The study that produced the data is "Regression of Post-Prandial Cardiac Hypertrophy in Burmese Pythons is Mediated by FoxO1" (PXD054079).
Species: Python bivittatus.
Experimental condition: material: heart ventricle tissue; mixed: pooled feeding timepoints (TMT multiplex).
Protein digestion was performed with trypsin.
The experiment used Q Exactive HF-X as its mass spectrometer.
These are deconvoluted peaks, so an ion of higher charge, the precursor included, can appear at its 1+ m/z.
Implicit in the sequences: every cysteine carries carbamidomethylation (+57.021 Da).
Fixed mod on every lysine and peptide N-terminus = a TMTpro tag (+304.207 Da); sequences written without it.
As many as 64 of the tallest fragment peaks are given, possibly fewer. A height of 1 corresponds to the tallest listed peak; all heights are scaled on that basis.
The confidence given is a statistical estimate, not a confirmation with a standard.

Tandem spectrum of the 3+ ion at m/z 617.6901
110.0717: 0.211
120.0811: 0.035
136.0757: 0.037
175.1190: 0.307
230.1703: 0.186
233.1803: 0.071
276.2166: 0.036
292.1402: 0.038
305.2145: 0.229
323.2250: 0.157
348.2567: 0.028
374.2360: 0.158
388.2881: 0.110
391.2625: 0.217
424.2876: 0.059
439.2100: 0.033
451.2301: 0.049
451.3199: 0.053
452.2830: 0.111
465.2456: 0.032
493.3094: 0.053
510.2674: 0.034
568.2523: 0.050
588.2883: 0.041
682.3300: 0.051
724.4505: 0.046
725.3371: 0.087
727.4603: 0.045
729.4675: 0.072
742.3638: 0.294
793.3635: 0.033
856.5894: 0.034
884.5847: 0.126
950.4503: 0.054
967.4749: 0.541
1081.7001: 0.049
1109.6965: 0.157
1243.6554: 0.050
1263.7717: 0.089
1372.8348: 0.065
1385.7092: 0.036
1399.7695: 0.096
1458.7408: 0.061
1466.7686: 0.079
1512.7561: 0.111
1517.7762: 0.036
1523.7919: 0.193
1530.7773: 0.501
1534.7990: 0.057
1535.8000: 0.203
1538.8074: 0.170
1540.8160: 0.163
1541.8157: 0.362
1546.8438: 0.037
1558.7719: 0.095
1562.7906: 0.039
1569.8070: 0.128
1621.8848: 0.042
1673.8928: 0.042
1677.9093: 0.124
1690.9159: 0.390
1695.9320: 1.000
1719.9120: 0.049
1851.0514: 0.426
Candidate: FKPQPGHFER (99%)
Modified residues: only the fixed ones
Molecular formula: C74[13C]14H133N19[15N]4O20
Calculated monoisotopic mass: 1850.0448 Da
Error: +2.0 ppm
Intensity explained: 36%
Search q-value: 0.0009
Protein match: Sorting and assembly machinery component 50 homolog (SAMM50, A0A9F2KV54)
Protein's organism: Python bivittatus
Termini: one end was not made by the enzyme
Order not fixed by the main ion series: P3-Q4, P5-G6, F8-E9
What each peak is:
110.0717: 0.211 <Imm-H>
120.0811: 0.035 <Imm-F>
136.0757: 0.037 <unassigned>
175.1190: 0.307 <y1>
230.1703: 0.186 <unassigned>
233.1803: 0.071 <unassigned>
276.2166: 0.036 <unassigned>
292.1402: 0.038 <int(PGH)>
305.2145: 0.229 <cleaved tag>
323.2250: 0.157 <unassigned>
348.2567: 0.028 <unassigned>
374.2360: 0.158 <unassigned>
388.2881: 0.110 <unassigned>
391.2625: 0.217 <unassigned>
424.2876: 0.059 <a1>
439.2100: 0.033 <int(PGHF)>
451.2301: 0.049 <y3>
451.3199: 0.053 <unassigned>
452.2830: 0.111 <b1>
465.2456: 0.032 <unassigned>
493.3094: 0.053 <unassigned>
510.2674: 0.034 <unassigned>
568.2523: 0.050 <int(PGHFE)>
588.2883: 0.041 <y4>
682.3300: 0.051 <unassigned>
724.4505: 0.046 <unassigned>
725.3371: 0.087 <y6-NH3>
727.4603: 0.045 <unassigned>
729.4675: 0.072 <unassigned>
742.3638: 0.294 <y6>
793.3635: 0.033 <unassigned>
856.5894: 0.034 <a2>
884.5847: 0.126 <b2>
950.4503: 0.054 <y8-NH3>
967.4749: 0.541 <y8>
1081.7001: 0.049 <a4>
1109.6965: 0.157 <b4>
1243.6554: 0.050 <unassigned>
1263.7717: 0.089 <b6>
1372.8348: 0.065 <unassigned>
1385.7092: 0.036 <unassigned>
1399.7695: 0.096 <y9>
1458.7408: 0.061 <unassigned>
1466.7686: 0.079 <unassigned>
1512.7561: 0.111 <unassigned>
1517.7762: 0.036 <unassigned>
1523.7919: 0.193 <unassigned>
1530.7773: 0.501 <unassigned>
1534.7990: 0.057 <unassigned>
1535.8000: 0.203 <unassigned>
1538.8074: 0.170 <unassigned>
1540.8160: 0.163 <unassigned>
1541.8157: 0.362 <unassigned>
1546.8438: 0.037 <unassigned>
1558.7719: 0.095 <unassigned>
1562.7906: 0.039 <unassigned>
1569.8070: 0.128 <unassigned>
1621.8848: 0.042 <unassigned>
1673.8928: 0.042 <unassigned>
1677.9093: 0.124 <unassigned>
1690.9159: 0.390 <unassigned>
1695.9320: 1.000 <unassigned>
1719.9120: 0.049 <unassigned>
1851.0514: 0.426 <precursor>